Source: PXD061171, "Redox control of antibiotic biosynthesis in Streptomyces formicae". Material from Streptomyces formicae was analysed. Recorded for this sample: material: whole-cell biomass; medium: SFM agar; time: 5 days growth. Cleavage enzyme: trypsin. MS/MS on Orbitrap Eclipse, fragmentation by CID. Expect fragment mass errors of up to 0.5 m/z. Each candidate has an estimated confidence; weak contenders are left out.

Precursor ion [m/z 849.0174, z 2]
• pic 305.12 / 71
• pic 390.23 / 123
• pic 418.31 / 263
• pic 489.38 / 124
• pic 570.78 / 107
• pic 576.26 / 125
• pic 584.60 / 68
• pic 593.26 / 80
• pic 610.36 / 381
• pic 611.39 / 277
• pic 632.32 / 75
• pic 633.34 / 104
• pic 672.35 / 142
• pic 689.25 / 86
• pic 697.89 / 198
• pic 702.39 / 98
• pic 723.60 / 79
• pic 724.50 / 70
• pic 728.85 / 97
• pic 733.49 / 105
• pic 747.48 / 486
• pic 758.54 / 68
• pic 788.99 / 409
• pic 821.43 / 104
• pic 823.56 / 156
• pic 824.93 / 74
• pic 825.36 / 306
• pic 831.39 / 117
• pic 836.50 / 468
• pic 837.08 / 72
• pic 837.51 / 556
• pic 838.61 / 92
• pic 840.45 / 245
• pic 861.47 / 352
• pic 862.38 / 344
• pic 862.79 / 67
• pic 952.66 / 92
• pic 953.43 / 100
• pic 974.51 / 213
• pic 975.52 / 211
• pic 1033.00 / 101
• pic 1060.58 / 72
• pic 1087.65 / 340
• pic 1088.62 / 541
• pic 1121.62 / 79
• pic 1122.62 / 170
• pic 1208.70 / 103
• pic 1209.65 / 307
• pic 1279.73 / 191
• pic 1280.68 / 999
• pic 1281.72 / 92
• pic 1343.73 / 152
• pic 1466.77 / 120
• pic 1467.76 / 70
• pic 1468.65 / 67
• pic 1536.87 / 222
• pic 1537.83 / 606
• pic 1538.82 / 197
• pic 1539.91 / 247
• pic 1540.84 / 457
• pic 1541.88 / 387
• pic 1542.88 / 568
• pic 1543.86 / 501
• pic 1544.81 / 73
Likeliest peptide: [+304.2071]-IASGLDLLPAGPLR
Certainty: 0.99
Could also be: -
Modifications: a TMTpro tag on the N-terminus
Elemental formula: C71[13C]7H134N18[15N]2O21
Calculated mass: 1696.0208 Da
Mass error: -0.3 ppm
Matched intensity: 22%
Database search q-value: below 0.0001
Precursor neutral mass: 1696.020 Da
Order not shown by the fragments: L5-D6, P9-R14
Explained peaks: 390.23 a1; 418.31 b1; 489.38 b2; 576.26 b3; 593.26 y6-NH3; 610.36 y6; 633.34 b4; 723.60 y7; 836.50 y8; 861.47 b6; 974.51 b7; 1087.65 b8; 1121.62 y11; 1208.70 y12; 1279.73 y13